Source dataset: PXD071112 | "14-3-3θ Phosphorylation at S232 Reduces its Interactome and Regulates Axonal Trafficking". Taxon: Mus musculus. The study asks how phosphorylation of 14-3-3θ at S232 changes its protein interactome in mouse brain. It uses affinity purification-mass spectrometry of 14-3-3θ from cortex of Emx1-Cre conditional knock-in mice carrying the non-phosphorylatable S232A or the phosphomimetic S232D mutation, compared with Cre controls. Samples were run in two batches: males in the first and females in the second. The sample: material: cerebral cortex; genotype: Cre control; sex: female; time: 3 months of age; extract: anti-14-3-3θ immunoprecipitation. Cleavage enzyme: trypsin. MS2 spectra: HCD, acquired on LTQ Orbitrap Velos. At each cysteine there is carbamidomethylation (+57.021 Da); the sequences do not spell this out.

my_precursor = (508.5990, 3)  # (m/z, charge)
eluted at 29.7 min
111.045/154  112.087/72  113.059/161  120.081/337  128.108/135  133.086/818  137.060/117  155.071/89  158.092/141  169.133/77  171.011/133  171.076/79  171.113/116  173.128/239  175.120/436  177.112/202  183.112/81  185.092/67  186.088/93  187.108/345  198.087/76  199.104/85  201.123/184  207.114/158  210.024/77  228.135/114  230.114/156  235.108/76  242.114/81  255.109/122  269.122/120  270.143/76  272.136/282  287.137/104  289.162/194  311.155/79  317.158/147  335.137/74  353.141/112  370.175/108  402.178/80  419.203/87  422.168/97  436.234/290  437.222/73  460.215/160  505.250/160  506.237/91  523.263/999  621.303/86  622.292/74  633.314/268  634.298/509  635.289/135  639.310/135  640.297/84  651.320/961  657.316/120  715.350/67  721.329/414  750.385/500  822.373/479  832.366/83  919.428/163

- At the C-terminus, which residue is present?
  R, that is, arginine.

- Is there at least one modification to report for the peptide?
  Negative.

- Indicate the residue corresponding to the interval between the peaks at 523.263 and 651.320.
  It works out to 128.057, which fits glutamine (Q) (residue mass 128.059).

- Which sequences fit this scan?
  VTQGTTSVVQSFNR (prob. 99%)

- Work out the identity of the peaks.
  112.087 -> immonium R-NH3, 120.081 -> immonium F, 158.092 -> y1-NH3, 173.128 -> a2, 175.120 -> y1, 183.112 -> b2-H2O, 186.088 -> int(QG), 187.108 -> int(SV), 201.123 -> b2, 207.114 -> int(SF-CO), 228.135 -> int(VQ), 230.114 -> int(TQ), 235.108 -> int(SF), 269.122 -> int(TQG-H2O), 272.136 -> y2-NH3, 287.137 -> int(TQG), 289.162 -> y2, 317.158 -> y5-H2O^2, 419.203 -> y3-NH3, 436.234 -> y3, 505.250 -> y4-H2O, 506.237 -> y4-NH3, 523.263 -> y4, 633.314 -> y5-H2O, 634.298 -> y5-NH3, 651.320 -> y5, 657.316 -> b7-H2O, 750.385 -> y6

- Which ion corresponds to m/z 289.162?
  Peak m/z 289.162 -> y2: the last 2 residues (NR), charge 1+.

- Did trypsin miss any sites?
  None were missed.

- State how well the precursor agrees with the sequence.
  Theoretical m/z 508.5986; mass error +0.8 ppm.

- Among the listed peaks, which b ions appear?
  b2.